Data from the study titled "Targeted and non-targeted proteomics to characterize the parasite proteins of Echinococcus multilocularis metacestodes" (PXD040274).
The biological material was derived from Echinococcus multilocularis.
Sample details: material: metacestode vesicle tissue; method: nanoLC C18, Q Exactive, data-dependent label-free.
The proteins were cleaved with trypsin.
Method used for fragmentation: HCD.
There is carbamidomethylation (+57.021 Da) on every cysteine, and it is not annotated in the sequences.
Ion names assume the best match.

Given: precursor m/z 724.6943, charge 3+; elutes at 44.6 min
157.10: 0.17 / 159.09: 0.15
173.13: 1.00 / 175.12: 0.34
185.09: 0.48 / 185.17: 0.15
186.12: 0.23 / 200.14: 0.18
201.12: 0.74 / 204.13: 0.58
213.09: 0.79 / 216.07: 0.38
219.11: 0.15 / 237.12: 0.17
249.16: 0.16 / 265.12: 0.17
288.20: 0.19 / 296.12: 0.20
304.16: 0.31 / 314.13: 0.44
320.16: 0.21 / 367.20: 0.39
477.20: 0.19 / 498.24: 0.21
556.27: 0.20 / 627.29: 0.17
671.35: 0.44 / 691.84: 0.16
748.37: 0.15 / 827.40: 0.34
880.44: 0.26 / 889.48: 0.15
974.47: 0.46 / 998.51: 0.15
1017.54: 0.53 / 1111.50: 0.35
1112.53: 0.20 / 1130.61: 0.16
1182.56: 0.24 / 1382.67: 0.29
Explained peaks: 157.10 = SP-CO internal | 173.13 = a2 | 185.09 = SP internal | 186.12 = y2-H2O | 201.12 = b2 | 204.13 = y2 | 213.09 = PD internal | 237.12 = TY-CO internal | 265.12 = TY internal | 296.12 = PDT-H2O internal | 314.13 = PDT internal | 367.20 = y3 | 477.20 = PDTY internal | 498.24 = y4 | 556.27 = y9 2+ | 627.29 = y5 | 691.84 = y12 2+ | 827.40 = y7 | 880.44 = y15 2+ | 974.47 = y8 | 1111.50 = y9 | 1182.56 = y10 | 1382.67 = y12
Best hit: ISPDTYLSLAHFTVEMYGK
Confidence in the match: 0.99
Competing matches: none found
PTMs: none
Molecular formula: C100H150N22O30S
Monoisotopic mass: 2171.0609 Da
Bonds covered: 11 of 18
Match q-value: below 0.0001
Protein match: Vesicle-fusing ATPase (EmuJ_000338600, A0A068XVN1)
Residues: 70-88
Measured neutral mass: 2171.061 Da
Order taken from the database: I1-S2, P3-D4, T5-L7, S8-L9, T13-V14, G18-K19